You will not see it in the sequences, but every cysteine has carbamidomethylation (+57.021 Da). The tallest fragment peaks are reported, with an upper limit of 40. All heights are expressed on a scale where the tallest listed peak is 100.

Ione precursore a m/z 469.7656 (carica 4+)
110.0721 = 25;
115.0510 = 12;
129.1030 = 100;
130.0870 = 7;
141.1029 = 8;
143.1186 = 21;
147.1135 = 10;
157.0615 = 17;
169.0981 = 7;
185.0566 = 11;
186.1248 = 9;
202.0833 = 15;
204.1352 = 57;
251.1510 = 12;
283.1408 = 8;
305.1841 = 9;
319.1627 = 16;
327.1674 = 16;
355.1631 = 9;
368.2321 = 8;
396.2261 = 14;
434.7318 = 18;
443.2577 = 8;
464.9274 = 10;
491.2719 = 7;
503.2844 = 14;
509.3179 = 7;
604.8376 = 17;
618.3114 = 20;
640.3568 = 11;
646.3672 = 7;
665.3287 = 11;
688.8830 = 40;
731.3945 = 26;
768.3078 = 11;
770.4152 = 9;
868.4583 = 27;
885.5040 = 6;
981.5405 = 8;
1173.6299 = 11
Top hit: SNGLKPAGGLIHLDALDGK
Probability correct: 99%
Mods: none | Formula: C82H138N24O26 | Intensity explained: 77% | Organism: Homo sapiens | Residues whose order the peaks leave open: S1-N2, G3-K5, G8-L10, A15-L16
Ion assignments:
imm H	110.0721
int. GG	115.0510
y1-H2O	129.1030
y1-NH3	130.0870
int. PA-CO	141.1029
y1	147.1135
int. PA	169.0981
b2-NH3	185.0566
y2-H2O	186.1248
b2	202.0833
y2	204.1352
int. IH	251.1510
int. PAGG	283.1408
y3	319.1627
b4-NH3	355.1631
int. PAGGL	396.2261
y8++	434.7318
y9++	491.2719
y5	503.2844
y12++	604.8376
y6	618.3114
y13++	640.3568
y14++	688.8830
y7	731.3945
y8	868.4583
y9	981.5405

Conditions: Sample: Homo sapiens. The fragments were produced by HCD.